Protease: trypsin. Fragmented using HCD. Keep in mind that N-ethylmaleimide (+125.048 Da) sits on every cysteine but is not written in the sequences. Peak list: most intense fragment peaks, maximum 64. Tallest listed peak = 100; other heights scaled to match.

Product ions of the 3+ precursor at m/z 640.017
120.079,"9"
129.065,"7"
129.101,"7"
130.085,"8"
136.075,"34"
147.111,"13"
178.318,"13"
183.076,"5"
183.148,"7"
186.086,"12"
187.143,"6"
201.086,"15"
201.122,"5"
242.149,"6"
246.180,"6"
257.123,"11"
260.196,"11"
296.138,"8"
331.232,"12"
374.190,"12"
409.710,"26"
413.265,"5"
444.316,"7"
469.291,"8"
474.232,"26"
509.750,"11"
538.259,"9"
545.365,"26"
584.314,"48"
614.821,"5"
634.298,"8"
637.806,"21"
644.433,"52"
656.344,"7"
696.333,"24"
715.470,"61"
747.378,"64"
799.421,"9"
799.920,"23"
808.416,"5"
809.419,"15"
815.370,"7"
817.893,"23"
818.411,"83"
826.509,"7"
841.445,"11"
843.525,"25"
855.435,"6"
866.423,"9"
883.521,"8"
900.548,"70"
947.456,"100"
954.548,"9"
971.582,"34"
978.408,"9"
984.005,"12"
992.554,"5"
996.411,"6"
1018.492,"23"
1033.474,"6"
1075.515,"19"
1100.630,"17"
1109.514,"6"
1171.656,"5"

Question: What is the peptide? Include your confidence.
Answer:
1. RVNVDYAEAGQAVTLALK - 99%

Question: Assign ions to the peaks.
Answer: y1 at 147.11 | y2 at 260.20 | y3 at 331.23 | y4 at 444.32 | y5 at 545.37 | y6 at 644.43 | y7 at 715.47 | y8 at 843.53 | y9 at 900.55 | y10 at 971.58 | y11 at 1100.63 | y12 at 1171.66 | b4 at 469.29 | b5 at 584.31 | b6 at 747.38 | b6++ at 374.19 | b7 at 818.41 | b7++ at 409.71 | b8 at 947.46 | b8++ at 474.23 | b9 at 1018.49 | b9++ at 509.75 | b10 at 1075.52 | b10++ at 538.26 | b12++ at 637.81 | y1-H2O at 129.10 | y1-NH3 at 130.09 | y8-NH3 at 826.51 | y8-H2O++ at 413.27 | y9-NH3 at 883.52 | y10-NH3 at 954.55 | b2-NH3++ at 120.08 | int AG at 129.07 | int AE-H2O at 183.08 | int GQ at 186.09 | int AE at 201.09 | int VT at 201.12 | int AGQ at 257.12 | imm. Y at 136.08

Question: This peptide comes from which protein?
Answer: RHTO0S05e02124g1_1 (RHTO0S_05e02124g, A0A061ARZ7, Rhodotorula toruloides), residues 517 to 534; number of other genes with the same peptide: 2.